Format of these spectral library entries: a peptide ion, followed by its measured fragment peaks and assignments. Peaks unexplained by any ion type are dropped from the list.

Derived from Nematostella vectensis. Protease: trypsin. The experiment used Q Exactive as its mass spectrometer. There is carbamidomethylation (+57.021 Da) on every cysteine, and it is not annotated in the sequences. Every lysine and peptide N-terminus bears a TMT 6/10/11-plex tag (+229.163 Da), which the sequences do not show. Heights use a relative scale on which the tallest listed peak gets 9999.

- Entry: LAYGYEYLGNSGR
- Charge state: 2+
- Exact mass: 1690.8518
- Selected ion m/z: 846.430
m/e & int & Ion \\
102.055 & 360 & imm E \\
112.087 & 551 & imm R-NH3 \\
136.075 & 1820 & imm Y \\
158.092 & 585 & y1-NH3 \\
175.118 & 2125 & y1 \\
230.169 & 9999 & cleaved tag \\
232.139 & 294 & y2 \\
302.145 & 226 & y3-NH3 \\
315.258 & 1689 & a1 \\
343.253 & 2697 & b1 \\
386.296 & 468 & a2 \\
414.290 & 1689 & b2 \\
416.187 & 300 & y4-NH3 \\
490.234 & 428 & y5 \\
513.196 & 186 & internal YGYE \\
549.356 & 263 & a3 \\
577.354 & 806 & b3 \\
603.320 & 215 & y6 \\
616.365 & 195 & b4-H2O \\
634.372 & 655 & b4 \\
766.382 & 911 & y7 \\
769.439 & 212 & a5 \\
797.432 & 366 & b5 \\
837.431 & 267 & prec-H2O++ \\
895.420 & 252 & y8 \\
926.476 & 1550 & b6 \\
1061.540 & 283 & a7 \\
1089.541 & 1022 & b7 \\
1115.507 & 1208 & y10 \\
1202.630 & 380 & b8 \\
1278.566 & 1064 & y11 \\
1349.605 & 1742 & y12 \\
$$$$
Confidence: 0.99